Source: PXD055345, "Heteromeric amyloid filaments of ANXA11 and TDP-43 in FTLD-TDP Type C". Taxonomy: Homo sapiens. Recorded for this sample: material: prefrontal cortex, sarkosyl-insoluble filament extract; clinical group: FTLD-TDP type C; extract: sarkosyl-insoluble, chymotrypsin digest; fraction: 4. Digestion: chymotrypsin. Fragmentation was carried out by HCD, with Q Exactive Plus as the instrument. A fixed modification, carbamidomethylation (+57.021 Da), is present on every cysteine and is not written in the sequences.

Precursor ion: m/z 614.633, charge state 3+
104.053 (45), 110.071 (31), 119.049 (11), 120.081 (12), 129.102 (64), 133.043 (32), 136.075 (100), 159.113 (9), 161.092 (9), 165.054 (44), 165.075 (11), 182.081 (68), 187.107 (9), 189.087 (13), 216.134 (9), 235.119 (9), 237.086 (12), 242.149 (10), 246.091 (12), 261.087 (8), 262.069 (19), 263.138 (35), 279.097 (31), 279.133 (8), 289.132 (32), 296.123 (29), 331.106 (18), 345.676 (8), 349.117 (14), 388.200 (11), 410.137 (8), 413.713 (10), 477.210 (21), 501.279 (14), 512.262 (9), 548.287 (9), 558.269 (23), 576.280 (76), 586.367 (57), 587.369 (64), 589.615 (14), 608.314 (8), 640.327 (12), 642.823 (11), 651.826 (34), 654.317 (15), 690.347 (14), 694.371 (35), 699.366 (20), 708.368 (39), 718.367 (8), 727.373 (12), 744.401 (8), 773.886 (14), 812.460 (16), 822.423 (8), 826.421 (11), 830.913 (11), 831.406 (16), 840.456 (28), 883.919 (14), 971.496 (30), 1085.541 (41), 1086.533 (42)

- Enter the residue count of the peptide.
  The peptide has 16 residues.

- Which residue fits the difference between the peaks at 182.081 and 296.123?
  Peak-to-peak difference 114.042; matches asparagine (N), residue mass 114.043.

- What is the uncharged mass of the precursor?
  The neutral mass is 1840.877 Da, from (m/z − 1.00728) × 3.

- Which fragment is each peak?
  - imm(Y), 136.075
- b5, 576.280
- y1, 182.081
- imm(M), 104.053
- b13^2, 708.368
- b12^2, 651.826
- imm(C(cam)), 133.043
- internal CK, 289.132
- y2-NH3, 279.097
- y2, 296.123
- b5-H2O, 558.269
- b4, 477.210
- b13-H2O^2, 699.366
- b3-H2O, 331.106
- b3, 349.117
- b14^2, 773.886
- b2, 189.087
- internal MN, 246.091
- internal CKV, 388.200
- b12-H2O^2, 642.823
- b15^2, 830.913
- b8-NH3^2, 413.713
- a2, 161.092
- a5, 548.287
- y3-NH3, 410.137
- b11^2, 608.314

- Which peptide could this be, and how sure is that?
  STCKVPGITRDSIMNY
Estimated probability: 99%
Next best: nothing close

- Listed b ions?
  b2, b3, b4, b5, b11, b12, b13, b14 and b15.

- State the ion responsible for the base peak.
  The ion imm(Y) gives the peak at m/z 136.075; it corresponds to the immonium ion of tyrosine.

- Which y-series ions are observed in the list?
  y1 and y2.